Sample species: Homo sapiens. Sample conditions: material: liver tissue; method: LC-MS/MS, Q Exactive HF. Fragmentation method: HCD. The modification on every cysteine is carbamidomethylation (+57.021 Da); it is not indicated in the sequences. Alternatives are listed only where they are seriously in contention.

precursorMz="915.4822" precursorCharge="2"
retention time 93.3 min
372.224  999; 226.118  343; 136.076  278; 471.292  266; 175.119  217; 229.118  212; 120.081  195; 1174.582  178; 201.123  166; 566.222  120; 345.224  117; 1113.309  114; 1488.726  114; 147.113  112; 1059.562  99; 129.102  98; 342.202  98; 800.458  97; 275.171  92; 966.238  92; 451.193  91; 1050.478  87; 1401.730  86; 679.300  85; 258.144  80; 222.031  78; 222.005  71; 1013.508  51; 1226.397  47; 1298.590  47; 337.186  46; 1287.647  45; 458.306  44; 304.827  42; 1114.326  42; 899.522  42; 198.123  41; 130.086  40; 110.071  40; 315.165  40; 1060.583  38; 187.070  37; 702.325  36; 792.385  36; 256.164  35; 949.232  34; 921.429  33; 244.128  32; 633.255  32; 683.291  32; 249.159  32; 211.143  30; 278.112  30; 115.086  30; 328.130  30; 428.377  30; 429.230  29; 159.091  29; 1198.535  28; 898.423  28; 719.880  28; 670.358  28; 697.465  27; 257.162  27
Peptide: N(deam)IISNLDCVNEVIGIR
Confidence: 90%
Modified residues: deamidation on N1
Molecular formula: C77H132N22O27S
Matched intensity: 26%
Observed mass: 1828.950 Da
Residues whose order the peaks leave open: N1-I2, N5-L6, N10-V12, G14-I15
Interpreted peaks:
372.224  999 [?]; 226.118  343 [?]; 136.076  278 [?]; 471.292  266 [?]; 175.119  217 [y1]; 229.118  212 [b2]; 120.081  195 [?]; 1174.582  178 [y10]; 201.123  166 [a2]; 566.222  120 [?]; 345.224  117 [y3]; 1113.309  114 [?]; 1488.726  114 [y13]; 147.113  112 [?]; 1059.562  99 [y9]; 129.102  98 [?]; 342.202  98 [b3]; 800.458  97 [y7]; 275.171  92 [?]; 966.238  92 [?]; 451.193  91 [?]; 1050.478  87 [?]; 1401.730  86 [y12]; 679.300  85 [?]; 258.144  80 [?]; 222.031  78 [?]; 222.005  71 [?]; 1013.508  51 [?]; 1226.397  47 [?]; 1298.590  47 [?]; 337.186  46 [?]; 1287.647  45 [?]; 458.306  44 [y4]; 304.827  42 [?]; 1114.326  42 [?]; 899.522  42 [y8]; 198.123  41 [?]; 130.086  40 [?]; 110.071  40 [?]; 315.165  40 [int. ISN]; 1060.583  38 [?]; 187.070  37 [?]; 702.325  36 [?]; 792.385  36 [?]; 256.164  35 [?]; 949.232  34 [?]; 921.429  33 [?]; 244.128  32 [?]; 633.255  32 [?]; 683.291  32 [?]; 249.159  32 [?]; 211.143  30 [?]; 278.112  30 [?]; 115.086  30 [?]; 328.130  30 [?]; 428.377  30 [?]; 429.230  29 [b4]; 159.091  29 [?]; 1198.535  28 [?]; 898.423  28 [?]; 719.880  28 [?]; 670.358  28 [?]; 697.465  27 [?]; 257.162  27 [?]